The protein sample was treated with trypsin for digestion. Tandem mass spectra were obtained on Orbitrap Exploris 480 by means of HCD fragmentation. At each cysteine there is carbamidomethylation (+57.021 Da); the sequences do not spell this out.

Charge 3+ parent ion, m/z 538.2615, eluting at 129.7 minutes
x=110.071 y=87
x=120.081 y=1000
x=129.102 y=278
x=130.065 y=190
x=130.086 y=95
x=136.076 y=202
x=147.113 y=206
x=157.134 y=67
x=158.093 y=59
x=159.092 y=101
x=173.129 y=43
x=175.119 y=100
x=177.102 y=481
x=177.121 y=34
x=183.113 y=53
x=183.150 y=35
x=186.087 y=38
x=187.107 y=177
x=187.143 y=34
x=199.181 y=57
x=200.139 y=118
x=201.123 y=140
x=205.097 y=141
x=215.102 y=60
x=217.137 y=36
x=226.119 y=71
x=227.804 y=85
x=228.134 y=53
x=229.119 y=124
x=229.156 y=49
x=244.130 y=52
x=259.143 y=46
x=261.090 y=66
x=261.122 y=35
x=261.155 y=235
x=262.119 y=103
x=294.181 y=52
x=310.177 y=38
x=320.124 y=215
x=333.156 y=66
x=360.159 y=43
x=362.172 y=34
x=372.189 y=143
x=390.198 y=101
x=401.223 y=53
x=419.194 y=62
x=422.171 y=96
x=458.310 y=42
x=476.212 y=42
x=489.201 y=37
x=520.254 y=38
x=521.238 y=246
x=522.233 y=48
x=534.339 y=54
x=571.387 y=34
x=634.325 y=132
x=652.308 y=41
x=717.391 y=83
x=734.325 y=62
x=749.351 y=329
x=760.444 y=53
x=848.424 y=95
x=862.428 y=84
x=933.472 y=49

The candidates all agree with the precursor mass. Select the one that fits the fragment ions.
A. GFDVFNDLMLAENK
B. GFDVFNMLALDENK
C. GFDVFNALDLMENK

Answer: C
Matched ions (b and y): 7 for A, 7 for B and 12 for C.

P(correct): 99%
Ion assignments: 120.081 (imm F), 129.102 (y1-H2O), 130.086 (y1-NH3), 147.113 (y1), 158.093 (int. NA-CO), 177.102 (a2), 186.087 (int. NA), 187.107 (int. DV-CO), 201.123 (int. LD-CO), 205.097 (b2), 215.102 (int. DV), 229.119 (int. LD), 244.130 (y2-NH3), 261.090 (int. ME), 261.122 (y4++), 261.155 (y2), 262.119 (int. FN), 320.124 (b3), 333.156 (int. FNA), 360.159 (int. DLM), 362.172 (int. FDV), 372.189 (y3-H2O), 390.198 (y3), 419.194 (b4), 476.212 (int. DVFN), 489.201 (int. DLME), 521.238 (y4), 634.325 (y5), 749.351 (y6), 862.428 (y7), 933.472 (y8)